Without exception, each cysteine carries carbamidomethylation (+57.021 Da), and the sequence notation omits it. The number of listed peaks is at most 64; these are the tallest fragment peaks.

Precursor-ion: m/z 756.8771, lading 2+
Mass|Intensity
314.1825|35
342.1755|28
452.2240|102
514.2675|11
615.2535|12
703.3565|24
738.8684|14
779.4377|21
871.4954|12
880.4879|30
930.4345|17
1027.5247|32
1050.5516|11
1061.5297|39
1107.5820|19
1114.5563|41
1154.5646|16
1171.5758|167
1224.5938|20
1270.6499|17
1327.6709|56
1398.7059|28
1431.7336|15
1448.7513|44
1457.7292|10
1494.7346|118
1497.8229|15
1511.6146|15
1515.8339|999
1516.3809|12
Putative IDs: {"GGAGVGSM(+15.99)TK(+86.04)IYGGR": 0.90}
Modified residues: oxidation on M8 and hydroxyisobutyrylation on K10; Chemical formula: C63H105N19O22S; Precursor mass error: -0.4 ppm; Bond coverage: 10 of 14; From protein: Small ribosomal subunit protein eS19 (Rps19, Q9CZX8); Taxon: Mus musculus; Measured neutral mass: 1511.740 Da; Stretches of unproven order: K10-I11, G13-R15
Identified fragments:
314.1825 a(5)
342.1755 b(5)
452.2240 y(4)
514.2675 y(8)(2+)
615.2535 b(8)-H2O
779.4377 y(6)
880.4879 y(7)
930.4345 b(10)-H2O
1027.5247 y(8)
1050.5516 y(9)-CH4SO
1061.5297 b(11)
1107.5820 y(10)-CH4SO
1114.5563 y(9)
1171.5758 y(10)
1224.5938 b(12)
1270.6499 y(11)
1327.6709 y(12)
1398.7059 y(13)

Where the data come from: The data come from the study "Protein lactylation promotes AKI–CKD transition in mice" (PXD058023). Sampled organism(s): Mus musculus. Experimental condition: material: kidney. Proteolytic enzyme: trypsin. Acquisition was done on timsTOF Pro. Multiply charged fragments may be listed at their singly charged m/z, since the data were charge-deconvoluted.